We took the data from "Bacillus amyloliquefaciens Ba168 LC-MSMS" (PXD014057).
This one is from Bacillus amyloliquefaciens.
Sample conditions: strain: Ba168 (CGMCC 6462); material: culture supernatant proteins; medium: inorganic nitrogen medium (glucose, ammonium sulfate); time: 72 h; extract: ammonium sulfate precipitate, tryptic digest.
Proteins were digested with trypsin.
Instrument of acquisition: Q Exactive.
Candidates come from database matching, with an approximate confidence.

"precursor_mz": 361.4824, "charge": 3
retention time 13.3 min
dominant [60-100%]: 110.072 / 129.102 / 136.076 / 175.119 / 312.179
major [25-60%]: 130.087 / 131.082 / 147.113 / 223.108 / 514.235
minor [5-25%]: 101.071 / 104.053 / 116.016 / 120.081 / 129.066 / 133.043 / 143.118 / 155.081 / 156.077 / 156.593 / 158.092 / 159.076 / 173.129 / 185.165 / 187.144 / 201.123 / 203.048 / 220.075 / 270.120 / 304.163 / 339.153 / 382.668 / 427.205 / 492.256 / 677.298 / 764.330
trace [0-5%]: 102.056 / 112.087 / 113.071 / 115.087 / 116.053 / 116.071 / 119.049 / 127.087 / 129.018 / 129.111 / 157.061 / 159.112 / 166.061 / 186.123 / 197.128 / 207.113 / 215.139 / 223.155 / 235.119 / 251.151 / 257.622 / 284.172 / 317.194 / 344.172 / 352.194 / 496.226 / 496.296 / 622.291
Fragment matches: 110.072 is Imm-H, 112.087 is Imm-R-NH3, 131.082 is internal SA-CO, 133.043 is a1, 136.076 is Imm-Y, 156.593 is y2^2+, 158.092 is y1-NH3, 159.076 is internal SA, 175.119 is y1, 220.075 is a2, 257.622 is y4^2+, 312.179 is y2, 339.153 is y5^2+, 382.668 is y6^2+, 427.205 is y3, 496.226 is y4-H2O, 514.235 is y4, 677.298 is y5, 764.330 is y6
Peptide matches:
1) C(cam)SASYSDHR | 99%
PTMs: carbamidomethylation on C1
Calculated monoisotopic mass: 1081.4247 Da
Precursor error: +0.6 ppm
Matched intensity: 55%
Cleavages seen: 6 of 8
Measured neutral mass: 1081.425 Da